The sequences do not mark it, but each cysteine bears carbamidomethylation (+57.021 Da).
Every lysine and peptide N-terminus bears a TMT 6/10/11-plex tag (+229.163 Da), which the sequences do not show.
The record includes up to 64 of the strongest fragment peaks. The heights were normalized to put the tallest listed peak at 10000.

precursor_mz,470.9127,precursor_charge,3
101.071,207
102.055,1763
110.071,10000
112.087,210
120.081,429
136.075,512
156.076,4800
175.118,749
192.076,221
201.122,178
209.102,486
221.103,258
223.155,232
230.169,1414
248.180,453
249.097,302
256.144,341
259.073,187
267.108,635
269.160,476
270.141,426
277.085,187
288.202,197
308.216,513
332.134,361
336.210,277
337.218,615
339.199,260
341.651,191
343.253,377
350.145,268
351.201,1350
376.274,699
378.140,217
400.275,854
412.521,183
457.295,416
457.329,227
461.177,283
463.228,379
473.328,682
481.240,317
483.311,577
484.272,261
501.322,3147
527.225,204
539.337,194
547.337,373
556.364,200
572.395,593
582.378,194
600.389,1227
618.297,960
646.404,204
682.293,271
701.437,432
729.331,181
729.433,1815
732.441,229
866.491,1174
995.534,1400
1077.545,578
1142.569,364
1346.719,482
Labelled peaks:
y1 +H 156.076
y2 +L 269.160
y5 +HEM[Oxidation] 682.293
y5++ 341.651
b1 +L 343.253
b2 +G 400.275
b3 +T 501.322
b4 +V 600.389
b5 +E 729.433
b6 +H 866.491
b7 +E 995.534
b8 +M[Oxidation] 1142.569
y4-CH4SO 481.240
y4-H2O 527.225
y5-CH4SO 618.297
b3-H2O 483.311
b4-H2O 582.378
a3 473.328
a4 572.395
a5 701.437
internal-TV 201.122
internal-EH-H2O 249.097
internal-EM[Oxidation]-H2O 259.073
internal-EH 267.108
internal-EM[Oxidation] 277.085
E immonium 102.055
H immonium 110.071
whole tag 230.169
Best match: LGTVEHEM[Oxidation]LH
Certainty: confident, 99%
Chemical formula: C58[13C]4H100N15[15N]O19S
Calculated mass: 1409.7176 Da
Intensity explained: 72%
Bond coverage: 9 of 9
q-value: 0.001
Observed mass: 1409.716 Da
Termini: one end was not made by the enzyme
Order not fixed by the main ion series: none

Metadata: The origin of the sample is Nematostella vectensis. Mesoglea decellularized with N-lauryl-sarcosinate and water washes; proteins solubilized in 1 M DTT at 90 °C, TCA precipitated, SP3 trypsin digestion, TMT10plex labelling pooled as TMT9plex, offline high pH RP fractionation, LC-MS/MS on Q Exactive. Recorded for this sample: material: decellularized mesoglea (extracellular matrix). enzyme=trypsin. MS used: Q Exactive.